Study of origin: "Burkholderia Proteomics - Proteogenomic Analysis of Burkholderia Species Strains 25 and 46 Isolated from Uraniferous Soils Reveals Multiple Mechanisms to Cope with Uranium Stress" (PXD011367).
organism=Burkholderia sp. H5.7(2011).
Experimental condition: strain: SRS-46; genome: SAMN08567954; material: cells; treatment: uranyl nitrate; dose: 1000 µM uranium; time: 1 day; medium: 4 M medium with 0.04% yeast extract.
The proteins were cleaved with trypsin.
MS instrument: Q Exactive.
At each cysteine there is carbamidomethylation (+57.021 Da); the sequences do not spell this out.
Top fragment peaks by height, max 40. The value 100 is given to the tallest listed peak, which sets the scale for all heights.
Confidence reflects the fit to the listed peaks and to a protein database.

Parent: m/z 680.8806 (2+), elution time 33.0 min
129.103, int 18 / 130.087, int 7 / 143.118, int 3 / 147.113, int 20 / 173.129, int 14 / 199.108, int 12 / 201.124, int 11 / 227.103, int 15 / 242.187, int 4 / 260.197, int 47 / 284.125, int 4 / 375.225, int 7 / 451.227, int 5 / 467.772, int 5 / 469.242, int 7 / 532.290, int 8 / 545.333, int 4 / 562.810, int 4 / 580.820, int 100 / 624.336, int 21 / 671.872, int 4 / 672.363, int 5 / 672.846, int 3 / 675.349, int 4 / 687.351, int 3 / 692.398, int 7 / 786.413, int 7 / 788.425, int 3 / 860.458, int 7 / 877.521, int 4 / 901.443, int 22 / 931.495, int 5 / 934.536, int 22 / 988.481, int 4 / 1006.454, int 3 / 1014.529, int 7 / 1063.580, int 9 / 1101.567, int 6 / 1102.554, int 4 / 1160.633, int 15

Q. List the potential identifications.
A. LSPEGGKFAVDLK - firm

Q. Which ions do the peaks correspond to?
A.
129.103	y1-H2O
130.087	y1-NH3
147.113	y1
173.129	a2
199.108	PE-CO internal
201.124	b2
227.103	PE internal
242.187	y2-H2O
260.197	y2
284.125	PEG internal
375.225	y3
467.772	y9(2+)
469.242	PEGGK internal
532.290	y10(2+)
545.333	y5
580.820	y11(2+)
624.336	y12(2+)
671.872	p-H2O(2+)
672.363	p-NH3(2+)
692.398	y6
877.521	y8
934.536	y9
1063.580	y10
1101.567	b11
1160.633	y11